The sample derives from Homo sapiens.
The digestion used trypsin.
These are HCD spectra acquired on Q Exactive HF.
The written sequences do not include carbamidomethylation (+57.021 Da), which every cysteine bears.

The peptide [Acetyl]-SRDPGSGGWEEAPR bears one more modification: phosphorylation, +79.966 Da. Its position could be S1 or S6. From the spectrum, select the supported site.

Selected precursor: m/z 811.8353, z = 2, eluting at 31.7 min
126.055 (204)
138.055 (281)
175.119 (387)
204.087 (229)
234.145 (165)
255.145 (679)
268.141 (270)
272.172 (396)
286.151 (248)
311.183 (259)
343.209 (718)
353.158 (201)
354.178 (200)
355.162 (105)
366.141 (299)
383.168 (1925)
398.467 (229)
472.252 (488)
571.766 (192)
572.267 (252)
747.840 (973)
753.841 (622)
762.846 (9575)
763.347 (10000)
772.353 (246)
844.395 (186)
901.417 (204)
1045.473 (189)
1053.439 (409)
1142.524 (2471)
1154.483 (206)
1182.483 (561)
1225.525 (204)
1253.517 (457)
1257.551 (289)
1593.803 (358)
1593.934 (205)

With the modification on S1 there is a fit to y11 2+ at 571.766, y11 at 1142.524 and y12 at 1257.551; with it on S6 there is not. S1 carries the modification: [Acetyl]-S[Phospho]RDPGSGGWEEAPR.

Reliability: 99%
Annotation: y1 at 175.119 | y2 at 272.172 | y3 at 343.209 | y4 at 472.252 | y7 at 844.395 | y8 at 901.417 | y10 at 1045.473 | y11 at 1142.524 | y11 2+ at 571.766 | y12 at 1257.551 | y2-NH3 at 255.145 | b2-H3PO4 at 268.141 | b3-H3PO4 at 383.168 | b10-H3PO4 at 1053.439 | b11-H3PO4 at 1182.483 | b12-H3PO4 at 1253.517 | precursor-H3PO4 2+ at 762.846 | y11 2+ isotope at 572.267 | precursor-H3PO4 2+ isotope at 763.347